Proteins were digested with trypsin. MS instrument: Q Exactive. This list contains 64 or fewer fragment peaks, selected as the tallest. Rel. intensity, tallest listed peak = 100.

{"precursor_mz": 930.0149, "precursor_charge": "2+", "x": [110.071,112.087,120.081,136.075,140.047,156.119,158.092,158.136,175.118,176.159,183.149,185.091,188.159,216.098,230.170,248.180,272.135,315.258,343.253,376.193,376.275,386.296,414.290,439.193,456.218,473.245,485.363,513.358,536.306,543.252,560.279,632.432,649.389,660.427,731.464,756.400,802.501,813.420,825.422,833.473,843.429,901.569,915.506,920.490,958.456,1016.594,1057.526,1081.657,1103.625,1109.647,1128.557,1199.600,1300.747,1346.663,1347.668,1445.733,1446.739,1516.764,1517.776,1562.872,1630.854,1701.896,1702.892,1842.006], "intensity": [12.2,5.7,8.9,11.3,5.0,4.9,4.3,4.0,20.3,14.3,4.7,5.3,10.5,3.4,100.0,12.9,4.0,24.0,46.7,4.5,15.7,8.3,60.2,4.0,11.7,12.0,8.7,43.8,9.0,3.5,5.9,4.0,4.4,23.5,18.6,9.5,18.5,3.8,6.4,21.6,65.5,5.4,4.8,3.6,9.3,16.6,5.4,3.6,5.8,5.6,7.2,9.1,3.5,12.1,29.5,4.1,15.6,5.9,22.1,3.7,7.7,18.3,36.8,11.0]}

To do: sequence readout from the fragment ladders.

The precursor ion at m/z 930.0149 carries charge 2+, so its neutral mass is 1858.015 Da.

y series read C-terminus first; origin at water plus a proton (19.018):
y1 175.118: +156.100 = R
y3 376.193: +201.075 = a gap (could be N + S, in either order)
y4 473.245: +97.052 = P
y5 560.279: +87.034 = S
y7 756.400: +196.121 = a gap (could be P + V, in either order)
y8 843.429: +87.029 = S
y9 958.456: +115.027 = D
y10 1057.526: +99.070 = V
y11 1128.557: +71.031 = A
y12 1199.600: +71.043 = A
y13 1346.663: +147.063 = F
y14 1445.733: +99.070 = V
y15 1516.764: +71.031 = A
What remains between the final y ion and the whole peptide (MH+)? 342.26 = L/I with the terminal +229.16

b series | from N-terminus | start H+ (1.007):
b1 343.253: +342.246 = L/I with the terminal +229.16
b2 414.290: +71.037 = A
b3 513.358: +99.068 = V
b4 660.427: +147.069 = F
b5 731.464: +71.037 = A
b6 802.501: +71.037 = A
b7 901.569: +99.068 = V
b8 1016.594: +115.025 = D
b9 1103.625: +87.031 = S

Reading, N- to C-terminus: [TMT6plex]-LAVFAAVDS[196.121]SP[201.075]R (unresolved stretches are given as masses). Each L may be isoleucine.

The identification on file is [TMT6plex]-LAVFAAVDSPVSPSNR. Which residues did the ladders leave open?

- PV: calculated 196.121, observed 196.121
- SN: calculated 201.075, observed 201.075
Total: 1858.015 Da calculated, 1858.015 Da from the precursor.

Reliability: 0.99
Peak assignments:
imm. R-NH3 112.087
imm. F 120.081
y1-NH3+ 158.092
y1+ 175.118
SP internal 185.091
whole tag 230.170
y2-NH3+ 272.135
a1+ 315.258
b1+ 343.253
y3+ 376.193
a2+ 386.296
b2+ 414.290
y4-NH3+ 456.218
y4+ 473.245
a3+ 485.363
b3+ 513.358
y5-NH3+ 543.252
y5+ 560.279
a4+ 632.432
b4+ 660.427
b5+ 731.464
y7+ 756.400
b6+ 802.501
y8-H2O+ 825.422
y8+ 843.429
b7+ 901.569
y9+ 958.456
b8+ 1016.594
y10+ 1057.526
b9+ 1103.625
y11+ 1128.557
y12+ 1199.600
y13+ 1346.663
y14+ 1445.733
y15+ 1516.764